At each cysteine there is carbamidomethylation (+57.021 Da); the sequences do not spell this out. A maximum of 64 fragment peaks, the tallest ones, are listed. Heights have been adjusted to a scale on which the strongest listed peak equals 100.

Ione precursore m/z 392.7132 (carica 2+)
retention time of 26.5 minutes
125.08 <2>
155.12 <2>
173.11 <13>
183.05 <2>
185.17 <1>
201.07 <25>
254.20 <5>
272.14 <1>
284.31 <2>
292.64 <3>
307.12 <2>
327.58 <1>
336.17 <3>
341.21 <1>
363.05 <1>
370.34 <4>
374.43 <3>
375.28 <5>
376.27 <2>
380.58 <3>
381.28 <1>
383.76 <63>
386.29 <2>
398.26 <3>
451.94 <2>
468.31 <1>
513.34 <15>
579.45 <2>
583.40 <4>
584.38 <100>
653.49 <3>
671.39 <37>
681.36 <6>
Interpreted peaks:
- y1, 185.17
- y3, 398.26
- y4, 513.34
- y5, 584.38
- y5^2+, 292.64
- y6, 671.39
- y6^2+, 336.17
- b2, 201.07
- y6-H2O, 653.49
- b3-H2O, 254.20
- b6-NH3, 583.40
- a2, 173.11
- parent-H2O^2+, 383.76
Best match: LSADNVR[Label:13C(6)15N(4)]
P(correct): 99%
PTMs: a heavy SILAC label on R7
Chemical formula: C25[13C]6H55N7[15N]4O12
Monoisotopic mass: 783.4114 Da
Precursor error: +0.5 ppm
Bonds covered: 5 of 6
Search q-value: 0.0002
Protein: Transaldolase (NWMN_1672, A0A0H3K955)
Location: 108-114
Stretches of unproven order: N5-V6

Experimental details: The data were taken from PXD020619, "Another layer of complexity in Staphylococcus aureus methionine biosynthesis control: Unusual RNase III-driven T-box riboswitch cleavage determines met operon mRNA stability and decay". The sample was sourced from Staphylococcus aureus subsp. aureus str. Newman. Enzymatic digestion was performed using trypsin. Method used for fragmentation: CID. Expect fragment mass errors of up to 0.5 m/z.